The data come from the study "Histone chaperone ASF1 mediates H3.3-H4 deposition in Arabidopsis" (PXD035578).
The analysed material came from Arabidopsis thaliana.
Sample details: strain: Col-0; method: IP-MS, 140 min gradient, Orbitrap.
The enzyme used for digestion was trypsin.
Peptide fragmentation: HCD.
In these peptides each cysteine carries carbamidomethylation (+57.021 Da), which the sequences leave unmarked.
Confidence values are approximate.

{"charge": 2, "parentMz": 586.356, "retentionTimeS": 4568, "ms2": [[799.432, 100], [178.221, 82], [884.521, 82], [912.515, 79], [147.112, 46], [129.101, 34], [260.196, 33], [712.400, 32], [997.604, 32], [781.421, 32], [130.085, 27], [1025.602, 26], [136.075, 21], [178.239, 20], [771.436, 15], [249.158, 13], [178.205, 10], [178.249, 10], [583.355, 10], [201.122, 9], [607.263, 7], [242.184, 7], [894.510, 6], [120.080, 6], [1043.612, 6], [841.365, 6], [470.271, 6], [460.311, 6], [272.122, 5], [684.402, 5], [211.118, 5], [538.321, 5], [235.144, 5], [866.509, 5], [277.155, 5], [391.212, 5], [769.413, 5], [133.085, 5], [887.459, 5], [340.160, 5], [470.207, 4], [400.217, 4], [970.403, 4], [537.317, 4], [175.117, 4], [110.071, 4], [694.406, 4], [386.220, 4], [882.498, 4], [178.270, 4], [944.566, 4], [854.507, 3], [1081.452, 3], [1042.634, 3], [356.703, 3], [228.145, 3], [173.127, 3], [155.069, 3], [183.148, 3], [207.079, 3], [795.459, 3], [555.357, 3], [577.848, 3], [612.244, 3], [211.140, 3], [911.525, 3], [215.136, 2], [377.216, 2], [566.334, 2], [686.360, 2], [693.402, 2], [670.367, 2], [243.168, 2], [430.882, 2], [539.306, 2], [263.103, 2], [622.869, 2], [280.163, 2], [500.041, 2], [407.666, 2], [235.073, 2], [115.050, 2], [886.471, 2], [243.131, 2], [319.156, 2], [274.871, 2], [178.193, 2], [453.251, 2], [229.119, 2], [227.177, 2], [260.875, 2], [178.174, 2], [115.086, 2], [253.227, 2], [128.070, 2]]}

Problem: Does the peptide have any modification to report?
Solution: Nope.

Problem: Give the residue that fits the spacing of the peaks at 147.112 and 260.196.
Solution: The match is leucine or isoleucine (L/I): gap 113.084, residue mass 113.084.

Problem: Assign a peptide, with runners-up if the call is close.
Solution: ARELLESILK, almost certain

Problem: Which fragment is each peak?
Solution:
147.112 y1
260.196 y2
460.311 y4
944.566 y8
228.145 b2
470.271 b4
583.355 b5
712.400 b6
356.703 b6++
799.432 b7
400.217 b7++
912.515 b8
1025.602 b9
129.101 y1-H2O
130.085 y1-NH3
242.184 y2-H2O
243.168 y2-NH3
211.118 b2-NH3
340.160 b3-NH3
453.251 b4-NH3
566.334 b5-NH3
781.421 b7-H2O
391.212 b7-H2O++
894.510 b8-H2O
555.357 a5
684.402 a6
771.436 a7
884.521 a8
997.604 a9
577.848 precursor-NH3++
173.127 internal SI-CO
201.122 internal SI
215.136 internal EL-CO
243.131 internal EL
Probable co-eluting peptide: IYVGDIQESFHYCK (3+), giving b2 277.155, y3 470.207, y4 607.263, y6 841.365, y7 970.403